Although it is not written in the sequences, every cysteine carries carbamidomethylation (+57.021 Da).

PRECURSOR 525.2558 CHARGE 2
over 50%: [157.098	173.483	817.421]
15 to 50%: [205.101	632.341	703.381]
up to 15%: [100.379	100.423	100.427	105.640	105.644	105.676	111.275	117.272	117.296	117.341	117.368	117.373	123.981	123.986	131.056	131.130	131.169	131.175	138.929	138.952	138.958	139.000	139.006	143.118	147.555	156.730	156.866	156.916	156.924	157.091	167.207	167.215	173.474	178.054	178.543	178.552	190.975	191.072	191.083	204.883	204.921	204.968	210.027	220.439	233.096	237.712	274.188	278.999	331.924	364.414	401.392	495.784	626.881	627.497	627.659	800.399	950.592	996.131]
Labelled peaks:
274.188  y2
632.341  y5
703.381  y6
817.421  y7
233.096  b2
800.399  y7-NH3
205.101  a2
Candidate: TMNATQEVR, 99%
Mods: none
Theoretical neutral mass: 1048.4971 Da
Explained intensity: 29%
Species: Nitratidesulfovibrio vulgaris
Observed mass: 1048.497 Da

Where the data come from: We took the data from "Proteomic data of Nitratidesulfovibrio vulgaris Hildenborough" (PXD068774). The sample is from Nitratidesulfovibrio vulgaris str. Hildenborough. Experimental condition: strain: Hildenborough DSM 644; material: whole cell pellet; treatment: no sulfamethoxazole; dose: 0 µM; medium: hydrogen, acetate, sulfate; time: day 31, late stationary phase; extract: tryptic digest of crude extract. Proteins were proteolysed with trypsin. Precursors were fragmented using HCD; instrument: Orbitrap Fusion.